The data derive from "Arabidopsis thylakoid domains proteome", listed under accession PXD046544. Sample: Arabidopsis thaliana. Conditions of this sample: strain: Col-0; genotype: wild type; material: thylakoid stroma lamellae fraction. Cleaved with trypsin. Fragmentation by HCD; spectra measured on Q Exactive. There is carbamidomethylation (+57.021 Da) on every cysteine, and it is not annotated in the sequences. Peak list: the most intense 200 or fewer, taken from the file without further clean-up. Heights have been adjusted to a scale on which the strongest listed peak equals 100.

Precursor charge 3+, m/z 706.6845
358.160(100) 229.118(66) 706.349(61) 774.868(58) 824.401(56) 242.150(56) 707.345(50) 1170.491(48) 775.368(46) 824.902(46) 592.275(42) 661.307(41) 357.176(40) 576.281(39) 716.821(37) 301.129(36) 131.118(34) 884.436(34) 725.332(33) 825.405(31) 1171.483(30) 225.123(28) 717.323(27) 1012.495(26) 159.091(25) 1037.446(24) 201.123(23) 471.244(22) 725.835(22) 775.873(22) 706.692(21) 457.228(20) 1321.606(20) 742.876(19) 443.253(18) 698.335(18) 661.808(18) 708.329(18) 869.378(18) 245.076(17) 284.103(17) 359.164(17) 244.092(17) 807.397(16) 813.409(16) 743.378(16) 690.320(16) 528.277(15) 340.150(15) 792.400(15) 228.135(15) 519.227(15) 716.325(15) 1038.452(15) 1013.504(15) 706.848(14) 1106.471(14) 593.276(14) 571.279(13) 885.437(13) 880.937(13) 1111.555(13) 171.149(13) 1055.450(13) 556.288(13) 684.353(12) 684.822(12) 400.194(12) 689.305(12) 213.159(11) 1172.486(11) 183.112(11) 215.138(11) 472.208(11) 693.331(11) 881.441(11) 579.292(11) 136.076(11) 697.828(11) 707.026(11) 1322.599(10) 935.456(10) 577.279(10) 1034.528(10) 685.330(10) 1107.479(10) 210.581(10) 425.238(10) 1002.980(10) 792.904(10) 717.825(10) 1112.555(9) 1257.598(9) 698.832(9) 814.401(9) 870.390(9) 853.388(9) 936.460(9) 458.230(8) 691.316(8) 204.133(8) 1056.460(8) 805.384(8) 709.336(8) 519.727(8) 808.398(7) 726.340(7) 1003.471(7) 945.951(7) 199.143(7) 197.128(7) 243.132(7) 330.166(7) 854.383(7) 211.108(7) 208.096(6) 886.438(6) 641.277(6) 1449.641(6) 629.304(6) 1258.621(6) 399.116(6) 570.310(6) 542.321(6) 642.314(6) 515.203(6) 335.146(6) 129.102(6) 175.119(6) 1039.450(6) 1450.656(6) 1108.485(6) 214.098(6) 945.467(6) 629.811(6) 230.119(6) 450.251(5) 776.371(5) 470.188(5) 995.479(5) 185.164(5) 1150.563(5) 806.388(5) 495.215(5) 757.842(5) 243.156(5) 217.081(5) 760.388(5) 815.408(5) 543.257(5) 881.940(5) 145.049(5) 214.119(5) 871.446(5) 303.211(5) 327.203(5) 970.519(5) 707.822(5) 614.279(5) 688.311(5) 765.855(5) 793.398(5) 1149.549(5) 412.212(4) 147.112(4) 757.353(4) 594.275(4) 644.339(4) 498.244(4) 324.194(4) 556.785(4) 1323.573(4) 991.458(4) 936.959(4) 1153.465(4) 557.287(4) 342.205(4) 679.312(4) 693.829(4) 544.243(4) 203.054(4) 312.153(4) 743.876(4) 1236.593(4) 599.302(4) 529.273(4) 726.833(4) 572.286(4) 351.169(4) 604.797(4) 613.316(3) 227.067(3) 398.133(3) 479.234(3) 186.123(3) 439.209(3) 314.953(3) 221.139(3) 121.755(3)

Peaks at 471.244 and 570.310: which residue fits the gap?
Measured gap 99.066 versus residue mass 99.068: a match to valine (V).

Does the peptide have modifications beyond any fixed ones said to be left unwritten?
The answer is yes: oxidation on M16.

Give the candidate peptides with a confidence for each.
LDEIVVQGDDVQVEEM[Oxidation]RK [secure]

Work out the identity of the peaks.
  129.102 y1-H2O
  147.112 y1
  201.123 a2
  211.108 b2-H2O
  229.118 b2
  230.119 b2+i
  303.211 y2
  327.203 internal VVQ
  330.166 a3
  340.150 b3-H2O
  357.176 internal QVE
  358.160 b3
  359.164 b3+i
  450.251 y3
  457.228 internal DEIV
  458.230 internal DEIV+i
  471.244 b4
  542.321 a5
  570.310 b5
  579.292 y4
  629.304 y11-CH4SO^2
  629.811 y11-CH4SO^2+i
  661.307 y11^2
  661.808 y11^2+i
  690.320 y5-H2O
  693.331 y12-CH4SO^2
  693.829 y12-CH4SO^2+i
  708.329 y5
  709.336 y5+i
  716.325 y12-H2O^2
  716.821 y12-NH3^2
  717.323 y12-NH3^2+i
  717.825 y12-NH3^2+2i
  725.332 y12^2
  725.835 y12^2+i
  726.340 y12^2+2i
  765.855 y13-H2O^2
  774.868 y13^2
  775.368 y13^2+i
  775.873 y13^2+2i
  776.371 y13^2+3i
  792.400 y14-CH4SO^2
  792.904 y14-CH4SO^2+i
  807.397 y6
  808.398 y6+i
  824.401 y14^2
  824.902 y14^2+i
  825.405 y14^2+2i
  880.937 y15^2
  881.441 y15^2+i
  881.940 y15^2+2i
  935.456 y7
  936.460 y7+i
  945.467 y16^2
  1002.980 y17^2
  1034.528 y8
  1149.549 y9
  1257.598 y11-CH4SO
  1321.606 y11
  1322.599 y11+i
  1449.641 y12
  1450.656 y12+i
Another precursor seems to contribute: WNVQAEIVHCR [z=2] - y1 175.119, b2 301.129, y2 335.146, b3 400.194, y3 472.208, y4 571.279, y7 884.436, y8 1012.495